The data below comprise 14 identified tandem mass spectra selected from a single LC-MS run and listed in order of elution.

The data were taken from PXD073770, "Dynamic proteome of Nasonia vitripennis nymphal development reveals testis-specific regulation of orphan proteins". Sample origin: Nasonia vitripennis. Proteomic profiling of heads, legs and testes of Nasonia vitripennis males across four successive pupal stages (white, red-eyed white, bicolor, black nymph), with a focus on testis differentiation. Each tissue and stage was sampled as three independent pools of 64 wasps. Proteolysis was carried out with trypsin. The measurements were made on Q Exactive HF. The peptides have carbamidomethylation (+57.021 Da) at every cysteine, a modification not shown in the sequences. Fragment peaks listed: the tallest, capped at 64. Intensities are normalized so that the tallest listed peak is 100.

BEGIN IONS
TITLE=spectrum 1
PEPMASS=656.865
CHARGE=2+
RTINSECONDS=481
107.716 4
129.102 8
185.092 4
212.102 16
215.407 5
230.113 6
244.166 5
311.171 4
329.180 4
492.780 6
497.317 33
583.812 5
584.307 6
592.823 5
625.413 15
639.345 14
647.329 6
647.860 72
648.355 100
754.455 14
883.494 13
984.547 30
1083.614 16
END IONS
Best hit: QTVTEEKPRPK - 99%
Fragment ions: 129.102 = y1-18, 212.102 = b2-18, 230.113 = b2, 244.166 = y2, 311.171 = b3-18, 329.180 = b3, 492.780 = y8(2+), 497.317 = y4, 583.812 = b10(2+), 625.413 = y5, 647.860 = parent-18(2+), 648.355 = parent-17(2+), 754.455 = y6, 883.494 = y7, 984.547 = y8, 1083.614 = y9

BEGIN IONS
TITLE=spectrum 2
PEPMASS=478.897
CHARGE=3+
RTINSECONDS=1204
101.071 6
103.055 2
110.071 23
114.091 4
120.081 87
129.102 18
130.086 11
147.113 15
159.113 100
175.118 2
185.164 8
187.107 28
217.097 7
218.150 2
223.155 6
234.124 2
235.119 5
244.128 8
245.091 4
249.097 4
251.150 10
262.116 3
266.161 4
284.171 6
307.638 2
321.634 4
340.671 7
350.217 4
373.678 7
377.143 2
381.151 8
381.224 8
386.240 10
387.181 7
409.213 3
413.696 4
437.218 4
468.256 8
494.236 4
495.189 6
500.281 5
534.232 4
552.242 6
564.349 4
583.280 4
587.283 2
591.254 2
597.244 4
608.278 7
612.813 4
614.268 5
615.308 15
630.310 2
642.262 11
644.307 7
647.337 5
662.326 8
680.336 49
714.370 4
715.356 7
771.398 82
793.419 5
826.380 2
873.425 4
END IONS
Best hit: FNDQHIPDSPHK - 99%
Fragment ions: 101.071 = Imm-Q, 110.071 = Imm-H, 120.081 = Imm-F, 129.102 = y1-18, 130.086 = y1-17, 147.113 = y1, 234.124 = a2, 245.091 = b2-17, 262.116 = b2, 266.161 = y2-18, 284.171 = y2, 321.634 = b5(2+), 340.671 = y6(2+), 377.143 = b3, 381.151 = internal-DQH, 381.224 = y3, 468.256 = y4, 494.236 = internal-DQHI, 534.232 = internal-PDSPH, 583.280 = y5, 587.283 = y10(2+), 614.268 = a5, 642.262 = b5, 644.307 = y11(2+), 662.326 = y6-18, 680.336 = y6, 793.419 = y7
Likely co-fragmented peptide: SVGVDNPAAK (2+), giving 187.107 = b2, 218.150 = y2, 244.128 = b3, 386.240 = y4, 500.281 = y5, 615.308 = y6, 771.398 = y8

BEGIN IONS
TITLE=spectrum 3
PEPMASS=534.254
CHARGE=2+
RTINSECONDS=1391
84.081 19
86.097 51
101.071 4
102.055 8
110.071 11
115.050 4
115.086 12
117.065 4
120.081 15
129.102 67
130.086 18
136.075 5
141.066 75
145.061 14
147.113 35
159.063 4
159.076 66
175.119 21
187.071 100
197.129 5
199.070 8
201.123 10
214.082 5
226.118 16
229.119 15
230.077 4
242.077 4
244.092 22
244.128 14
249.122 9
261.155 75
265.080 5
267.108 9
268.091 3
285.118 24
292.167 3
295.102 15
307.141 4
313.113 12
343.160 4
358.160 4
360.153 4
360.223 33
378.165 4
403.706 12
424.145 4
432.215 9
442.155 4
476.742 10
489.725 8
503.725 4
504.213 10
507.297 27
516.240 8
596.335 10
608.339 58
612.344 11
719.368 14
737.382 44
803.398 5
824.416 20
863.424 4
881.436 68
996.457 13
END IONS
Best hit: ADGSETFVNK - 99%
Fragment ions: 84.081 = Imm-K-17, 102.055 = Imm-E, 117.065 = internal-GS-28, 120.081 = Imm-F, 129.102 = y1-18, 130.086 = y1-17, 145.061 = internal-GS, 147.113 = y1, 159.076 = a2, 187.071 = b2, 244.092 = b3, 244.128 = y2-17, 249.122 = internal-TF, 261.155 = y2, 313.113 = b4-18, 360.153 = internal-ETF-18, 360.223 = y3, 378.165 = internal-ETF, 403.706 = y7-18(2+), 432.215 = y8-18(2+), 442.155 = b5-18, 489.725 = y9-18(2+), 608.339 = y5, 719.368 = y6-18, 737.382 = y6, 824.416 = y7, 863.424 = y8-18, 881.436 = y8, 996.457 = y9

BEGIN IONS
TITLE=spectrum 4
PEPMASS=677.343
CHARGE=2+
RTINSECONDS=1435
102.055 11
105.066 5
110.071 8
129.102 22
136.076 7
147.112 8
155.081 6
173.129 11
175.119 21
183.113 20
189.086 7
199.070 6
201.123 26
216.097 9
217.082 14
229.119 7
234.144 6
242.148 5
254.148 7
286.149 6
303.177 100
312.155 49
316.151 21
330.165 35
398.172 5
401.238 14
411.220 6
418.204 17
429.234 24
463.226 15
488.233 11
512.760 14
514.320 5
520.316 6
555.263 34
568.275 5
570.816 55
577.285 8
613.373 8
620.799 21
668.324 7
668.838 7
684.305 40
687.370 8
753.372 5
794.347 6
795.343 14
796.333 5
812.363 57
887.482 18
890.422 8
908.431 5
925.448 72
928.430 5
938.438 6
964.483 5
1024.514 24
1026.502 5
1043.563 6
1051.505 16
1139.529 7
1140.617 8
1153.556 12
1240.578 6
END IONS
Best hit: LSEVLQEHDQR - 99%
Fragment ions: 102.055 = Imm-E, 110.071 = Imm-H, 173.129 = a2, 175.119 = y1, 183.113 = b2-18, 189.086 = internal-SE-28, 199.070 = internal-SE-18, 201.123 = b2, 217.082 = internal-SE, 229.119 = internal-EV, 242.148 = internal-LQ, 286.149 = y2-17, 303.177 = y2, 312.155 = b3-18, 316.151 = internal-SEV, 330.165 = b3, 398.172 = y6-17(2+), 401.238 = a4, 411.220 = b4-18, 418.204 = y3, 429.234 = b4, 463.226 = y7(2+), 512.760 = y8(2+), 555.263 = y4, 568.275 = y9-18(2+), 577.285 = y9(2+), 620.799 = y10(2+), 684.305 = y5, 794.347 = y6-18, 795.343 = y6-17, 812.363 = y6, 925.448 = y7, 1024.514 = y8, 1051.505 = b9, 1153.556 = y9

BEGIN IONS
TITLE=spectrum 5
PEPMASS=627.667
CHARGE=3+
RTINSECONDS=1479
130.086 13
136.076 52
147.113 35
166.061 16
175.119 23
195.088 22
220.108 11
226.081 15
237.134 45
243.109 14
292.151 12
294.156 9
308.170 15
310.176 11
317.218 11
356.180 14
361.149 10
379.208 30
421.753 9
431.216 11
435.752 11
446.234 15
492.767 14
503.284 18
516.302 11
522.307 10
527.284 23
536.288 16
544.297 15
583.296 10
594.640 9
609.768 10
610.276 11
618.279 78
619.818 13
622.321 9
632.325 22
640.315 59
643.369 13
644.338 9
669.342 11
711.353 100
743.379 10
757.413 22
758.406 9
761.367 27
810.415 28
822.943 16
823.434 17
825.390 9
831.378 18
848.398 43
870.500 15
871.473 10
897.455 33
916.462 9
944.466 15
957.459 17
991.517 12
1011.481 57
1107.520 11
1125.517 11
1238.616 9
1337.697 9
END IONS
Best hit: VHGHIVNINSVAGHEAAR - 99%
Fragment ions: 175.119 = y1, 195.088 = internal-HG, 237.134 = b2, 292.151 = y5(2+), 294.156 = b3, 308.170 = internal-GHI, 356.180 = y7(2+), 379.208 = b7(2+), 431.216 = b4, 435.752 = b8(2+), 446.234 = y4, 492.767 = b9(2+), 516.302 = a5, 527.284 = b10-18(2+), 536.288 = b10(2+), 544.297 = b5, 583.296 = y5, 594.640 = y17(3+), 619.818 = y12(2+), 640.315 = y6, 643.369 = b6, 669.342 = y13(2+), 711.353 = y7, 757.413 = b7, 810.415 = y8, 822.943 = y16(2+), 870.500 = b8, 897.455 = y9, 1011.481 = y10, 1238.616 = y12, 1337.697 = y13

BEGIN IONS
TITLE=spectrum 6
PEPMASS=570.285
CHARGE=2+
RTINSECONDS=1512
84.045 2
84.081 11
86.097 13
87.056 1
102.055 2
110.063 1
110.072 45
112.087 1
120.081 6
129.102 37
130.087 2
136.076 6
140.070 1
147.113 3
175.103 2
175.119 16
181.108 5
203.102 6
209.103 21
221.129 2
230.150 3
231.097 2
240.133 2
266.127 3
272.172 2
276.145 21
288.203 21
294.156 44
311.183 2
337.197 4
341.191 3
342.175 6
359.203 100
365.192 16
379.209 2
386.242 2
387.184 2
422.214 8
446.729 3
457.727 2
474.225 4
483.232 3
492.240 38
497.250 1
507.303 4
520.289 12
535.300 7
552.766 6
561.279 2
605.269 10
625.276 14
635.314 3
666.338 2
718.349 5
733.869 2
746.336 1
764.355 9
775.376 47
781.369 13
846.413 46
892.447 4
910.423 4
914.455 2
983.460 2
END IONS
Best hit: GVHAGIMDPSR - 99%
Fragment ions: 86.097 = Imm-L/I, 110.072 = Imm-H, 112.087 = Imm-R-17, 129.102 = a2, 175.119 = y1, 181.108 = internal-HA-28, 209.103 = internal-HA, 266.127 = internal-HAG, 276.145 = b3-18, 294.156 = b3, 337.197 = a4, 341.191 = y3-18, 342.175 = y3-17, 359.203 = y3, 365.192 = b4, 379.209 = internal-HAGI, 422.214 = b5, 474.225 = y4, 483.232 = b10(2+), 492.240 = y9(2+), 507.303 = a6, 535.300 = b6, 561.279 = parent-18(2+), 605.269 = y5, 666.338 = b7, 718.349 = y6, 775.376 = y7, 781.369 = b8, 846.413 = y8, 983.460 = y9

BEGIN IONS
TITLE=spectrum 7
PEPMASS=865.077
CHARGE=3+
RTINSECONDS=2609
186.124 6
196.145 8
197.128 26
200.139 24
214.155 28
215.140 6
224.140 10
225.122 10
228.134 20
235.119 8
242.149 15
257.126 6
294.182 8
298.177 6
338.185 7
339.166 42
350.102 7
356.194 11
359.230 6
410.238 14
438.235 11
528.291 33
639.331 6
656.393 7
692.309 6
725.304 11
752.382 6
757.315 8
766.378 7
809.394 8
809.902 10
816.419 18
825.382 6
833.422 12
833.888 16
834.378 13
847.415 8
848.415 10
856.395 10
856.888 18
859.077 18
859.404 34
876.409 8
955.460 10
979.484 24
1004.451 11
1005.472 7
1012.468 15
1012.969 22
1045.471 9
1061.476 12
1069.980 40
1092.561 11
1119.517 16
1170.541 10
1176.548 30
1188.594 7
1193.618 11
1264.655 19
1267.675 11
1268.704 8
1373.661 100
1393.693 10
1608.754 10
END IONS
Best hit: QLNVDNYESHEATLYCKPHFK - 99%
Fragment ions: 197.128 = internal-TL-18, 200.139 = internal-LN-28, 214.155 = a2, 215.140 = internal-TL, 224.140 = b2-18, 225.122 = b2-17, 228.134 = internal-LN, 235.119 = internal-PH, 242.149 = b2, 294.182 = y2, 338.185 = b3-18, 339.166 = b3-17, 356.194 = b3, 438.235 = b4-17, 528.291 = y4, 656.393 = y5, 809.394 = y13(2+), 809.902 = y13(2+) M+1, 816.419 = y6, 859.077 = parent-18(3+), 859.404 = parent-17(3+), 955.460 = y15(2+), 979.484 = y7, 1012.468 = y16(2+), 1012.969 = y16(2+) M+1, 1045.471 = b9-18, 1061.476 = y17-17(2+), 1069.980 = y17(2+), 1092.561 = y8, 1119.517 = y18(2+), 1176.548 = y19(2+), 1193.618 = y9, 1264.655 = y10, 1393.693 = y11

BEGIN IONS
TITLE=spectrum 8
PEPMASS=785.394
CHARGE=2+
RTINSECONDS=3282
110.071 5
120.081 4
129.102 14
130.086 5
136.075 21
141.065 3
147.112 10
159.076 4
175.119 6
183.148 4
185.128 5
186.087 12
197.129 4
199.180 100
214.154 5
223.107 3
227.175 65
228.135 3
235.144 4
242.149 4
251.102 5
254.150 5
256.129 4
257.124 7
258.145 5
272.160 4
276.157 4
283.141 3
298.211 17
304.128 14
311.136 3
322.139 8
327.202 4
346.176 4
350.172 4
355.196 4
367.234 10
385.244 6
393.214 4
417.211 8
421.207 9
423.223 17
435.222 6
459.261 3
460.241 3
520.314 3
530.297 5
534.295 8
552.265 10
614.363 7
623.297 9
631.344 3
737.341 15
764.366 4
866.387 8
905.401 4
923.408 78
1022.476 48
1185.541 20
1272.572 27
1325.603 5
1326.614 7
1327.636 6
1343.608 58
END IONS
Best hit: IIASYVGENAEFEK - 99%
Fragment ions: 120.081 = Imm-F, 129.102 = y1-18, 130.086 = y1-17, 136.075 = Imm-Y, 141.065 = internal-AS-18, 147.112 = y1, 159.076 = internal-AS, 185.128 = internal-IA, 186.087 = internal-NA, 199.180 = a2, 223.107 = internal-SY-28, 227.175 = b2, 251.102 = internal-SY, 254.150 = internal-IAS-18, 258.145 = y2-18, 272.160 = internal-IAS, 276.157 = y2, 298.211 = b3, 304.128 = internal-ASY-18, 322.139 = internal-ASY, 350.172 = internal-SYV, 367.234 = b4-18, 385.244 = b4, 421.207 = internal-ASYV, 423.223 = y3, 435.222 = internal-IASY, 530.297 = b5-18, 552.265 = y4, 623.297 = y5, 737.341 = y6, 866.387 = y7, 905.401 = y8-18, 923.408 = y8, 1022.476 = y9, 1185.541 = y10, 1272.572 = y11, 1325.603 = y12-18, 1326.614 = y12-18 M+1, 1343.608 = y12

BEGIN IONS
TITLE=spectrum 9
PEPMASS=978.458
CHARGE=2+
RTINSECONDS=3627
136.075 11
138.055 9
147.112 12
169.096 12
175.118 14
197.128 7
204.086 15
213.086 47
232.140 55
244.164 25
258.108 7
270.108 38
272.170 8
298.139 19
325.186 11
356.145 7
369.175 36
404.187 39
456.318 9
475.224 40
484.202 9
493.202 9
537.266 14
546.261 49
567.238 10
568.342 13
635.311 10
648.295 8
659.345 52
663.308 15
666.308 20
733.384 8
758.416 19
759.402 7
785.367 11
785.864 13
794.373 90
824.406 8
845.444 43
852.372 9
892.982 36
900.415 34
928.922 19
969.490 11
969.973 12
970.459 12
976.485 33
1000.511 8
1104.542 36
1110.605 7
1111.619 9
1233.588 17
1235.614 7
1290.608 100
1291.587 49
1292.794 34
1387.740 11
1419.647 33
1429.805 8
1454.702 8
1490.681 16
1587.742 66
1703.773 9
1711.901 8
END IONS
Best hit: VGPDPAEGEQMSVLAAGDGR - 99%
Fragment ions: 169.096 = internal-PA, 175.118 = y1, 213.086 = internal-PD, 232.140 = y2, 258.108 = internal-EQ, 270.108 = internal-GPD, 298.139 = internal-PAE, 369.175 = b4, 404.187 = y4, 475.224 = y5, 484.202 = internal-PAEGE, 537.266 = b6, 546.261 = y6, 567.238 = internal-PDPAEG, 648.295 = b7-18, 659.345 = y7, 666.308 = b7, 758.416 = y8, 785.367 = y16-18(2+), 785.864 = y16-17(2+), 794.373 = y16(2+), 845.444 = y9, 852.372 = b9, 900.415 = y18(2+), 928.922 = y19(2+), 976.485 = y10, 1104.542 = y11, 1233.588 = y12, 1290.608 = y13, 1419.647 = y14, 1490.681 = y15, 1587.742 = y16

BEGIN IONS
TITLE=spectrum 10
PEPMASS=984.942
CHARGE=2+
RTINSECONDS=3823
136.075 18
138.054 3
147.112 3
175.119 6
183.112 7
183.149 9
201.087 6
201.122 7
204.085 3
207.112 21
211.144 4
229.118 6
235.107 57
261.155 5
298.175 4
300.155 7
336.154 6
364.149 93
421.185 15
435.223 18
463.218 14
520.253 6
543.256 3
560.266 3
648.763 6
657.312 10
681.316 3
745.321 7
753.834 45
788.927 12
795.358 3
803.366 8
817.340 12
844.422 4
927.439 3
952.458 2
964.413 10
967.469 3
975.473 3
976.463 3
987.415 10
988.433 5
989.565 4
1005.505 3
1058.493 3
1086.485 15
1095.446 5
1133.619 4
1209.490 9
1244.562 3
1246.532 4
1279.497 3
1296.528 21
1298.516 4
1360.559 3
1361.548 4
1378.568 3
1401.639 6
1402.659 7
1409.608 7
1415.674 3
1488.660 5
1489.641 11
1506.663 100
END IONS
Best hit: YAEVPISNMFCHVCNK - 99%
Fragment ions: 136.075 = Imm-Y, 147.112 = y1, 183.112 = internal-IS-18, 183.149 = internal-PI-28, 201.087 = internal-AE, 201.122 = internal-IS, 207.112 = a2, 211.144 = internal-PI, 229.118 = internal-EV, 235.107 = b2, 261.155 = y2, 298.175 = internal-PIS, 300.155 = internal-AEV, 336.154 = a3, 364.149 = b3, 421.185 = y3, 435.223 = a4, 463.218 = b4, 520.253 = y4, 543.256 = internal-PISNM, 560.266 = b5, 648.763 = y10(2+), 657.312 = y5, 745.321 = y12-17(2+), 753.834 = y12(2+), 803.366 = y13(2+), 817.340 = y6, 964.413 = y7, 988.433 = b9-17, 1095.446 = y8, 1209.490 = y9, 1279.497 = y10-17, 1296.528 = y10, 1409.608 = y11, 1488.660 = y12-18, 1489.641 = y12-17, 1506.663 = y12

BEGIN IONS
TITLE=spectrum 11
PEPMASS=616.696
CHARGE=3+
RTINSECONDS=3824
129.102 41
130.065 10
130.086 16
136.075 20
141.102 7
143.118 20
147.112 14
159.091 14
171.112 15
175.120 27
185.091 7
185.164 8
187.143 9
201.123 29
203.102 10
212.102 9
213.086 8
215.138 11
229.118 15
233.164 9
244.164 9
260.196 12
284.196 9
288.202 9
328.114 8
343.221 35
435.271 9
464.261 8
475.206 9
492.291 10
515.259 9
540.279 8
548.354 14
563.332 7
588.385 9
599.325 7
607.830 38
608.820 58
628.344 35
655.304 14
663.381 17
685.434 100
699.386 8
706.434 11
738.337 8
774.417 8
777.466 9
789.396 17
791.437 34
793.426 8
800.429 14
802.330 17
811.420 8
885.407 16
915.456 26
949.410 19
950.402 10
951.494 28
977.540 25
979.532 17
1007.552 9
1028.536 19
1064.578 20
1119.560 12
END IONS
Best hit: TYLHLPPEIVPATLKR - 90%
Fragment ions: 136.075 = Imm-Y, 175.120 = y1, 343.221 = y6(2+), 515.259 = b4, 588.385 = y5, 628.344 = b5, 685.434 = y6, 951.494 = b8, 1064.578 = b9
Likely co-fragmented peptide: TTIDTFYTIR (2+), giving 203.102 = b2, 288.202 = y2, 699.386 = y5, 800.429 = y6, 915.456 = y7, 1028.536 = y8

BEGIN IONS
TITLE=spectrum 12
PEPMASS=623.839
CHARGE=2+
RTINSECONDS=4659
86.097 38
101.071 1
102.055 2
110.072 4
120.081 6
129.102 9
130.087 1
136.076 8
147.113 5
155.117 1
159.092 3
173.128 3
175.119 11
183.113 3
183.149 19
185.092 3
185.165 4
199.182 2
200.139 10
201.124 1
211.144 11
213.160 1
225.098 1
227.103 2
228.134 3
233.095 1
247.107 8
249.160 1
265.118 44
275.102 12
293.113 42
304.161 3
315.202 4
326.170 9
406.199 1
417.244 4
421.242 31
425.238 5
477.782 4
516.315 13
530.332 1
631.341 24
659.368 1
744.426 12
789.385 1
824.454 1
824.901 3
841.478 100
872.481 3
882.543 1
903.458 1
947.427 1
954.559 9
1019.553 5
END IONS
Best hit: EYLPLDVIER - 99%
Fragment ions: 86.097 = Imm-L/I, 102.055 = a1, 136.076 = Imm-Y, 175.119 = y1, 183.149 = internal-LP-28, 185.165 = internal-VI-28, 211.144 = internal-LP, 213.160 = internal-VI, 265.118 = a2, 275.102 = b2-18, 293.113 = b2, 304.161 = y2, 326.170 = internal-PLD, 406.199 = b3, 417.244 = y3, 421.242 = y7(2+), 425.238 = internal-PLDV, 477.782 = y8(2+), 516.315 = y4, 631.341 = y5, 744.426 = y6, 824.454 = y7-17, 841.478 = y7, 954.559 = y8

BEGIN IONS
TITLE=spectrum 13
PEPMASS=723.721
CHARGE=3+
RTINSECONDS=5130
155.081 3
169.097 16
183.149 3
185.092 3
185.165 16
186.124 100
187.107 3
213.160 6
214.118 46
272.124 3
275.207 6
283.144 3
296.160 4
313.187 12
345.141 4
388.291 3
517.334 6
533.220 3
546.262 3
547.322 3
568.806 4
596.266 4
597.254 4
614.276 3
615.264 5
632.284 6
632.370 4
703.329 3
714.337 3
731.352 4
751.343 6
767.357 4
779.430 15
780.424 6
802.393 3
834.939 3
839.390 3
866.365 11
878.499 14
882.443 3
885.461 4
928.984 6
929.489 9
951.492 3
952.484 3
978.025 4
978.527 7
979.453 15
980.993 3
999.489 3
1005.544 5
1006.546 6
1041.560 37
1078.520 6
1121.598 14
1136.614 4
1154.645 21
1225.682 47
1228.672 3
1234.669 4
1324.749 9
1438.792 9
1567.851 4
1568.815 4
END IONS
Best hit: NVVSTTENVAIYVFDEIKK - 99%
Fragment ions: 169.097 = internal-VS-18, 186.124 = a2, 187.107 = internal-VS, 214.118 = b2, 275.207 = y2, 296.160 = b3-17, 313.187 = b3, 345.141 = internal-TEN, 388.291 = y3, 517.334 = y4, 731.352 = b7, 779.430 = y6, 834.939 = y14(2+), 878.499 = y7, 885.461 = y15(2+), 928.984 = y16(2+), 929.489 = y16(2+) M+1, 978.527 = y17(2+), 1041.560 = y8, 1154.645 = y9, 1225.682 = y10, 1324.749 = y11, 1438.792 = y12

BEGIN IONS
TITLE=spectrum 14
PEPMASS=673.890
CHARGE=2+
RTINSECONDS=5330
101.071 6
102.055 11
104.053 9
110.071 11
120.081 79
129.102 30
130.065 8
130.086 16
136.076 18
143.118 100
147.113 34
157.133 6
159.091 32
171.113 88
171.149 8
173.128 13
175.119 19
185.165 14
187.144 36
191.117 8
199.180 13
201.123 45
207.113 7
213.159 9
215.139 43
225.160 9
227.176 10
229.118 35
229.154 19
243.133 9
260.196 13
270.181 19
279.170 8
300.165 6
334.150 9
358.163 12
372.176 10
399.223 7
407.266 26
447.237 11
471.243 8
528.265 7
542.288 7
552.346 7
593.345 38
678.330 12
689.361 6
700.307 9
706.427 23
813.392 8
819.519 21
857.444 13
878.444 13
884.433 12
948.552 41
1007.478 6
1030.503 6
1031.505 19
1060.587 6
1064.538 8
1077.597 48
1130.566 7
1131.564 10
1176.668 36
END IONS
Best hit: AVVEELLWFIK - 99%
Fragment ions: 102.055 = Imm-E, 120.081 = Imm-F, 129.102 = y1-18, 130.086 = y1-17, 143.118 = a2, 147.113 = y1, 159.091 = Imm-W, 171.113 = b2, 199.180 = internal-LL-28, 201.123 = internal-VE-28, 215.139 = internal-EL-28, 227.176 = internal-LL, 229.118 = internal-VE, 243.133 = internal-EL, 260.196 = y2, 270.181 = b3, 358.163 = internal-VEE, 372.176 = internal-EEL, 399.223 = b4, 407.266 = y3, 447.237 = internal-LWF, 471.243 = internal-VEEL, 528.265 = b5, 593.345 = y4, 706.427 = y5, 819.519 = y6, 948.552 = y7, 1077.597 = y8, 1176.668 = y9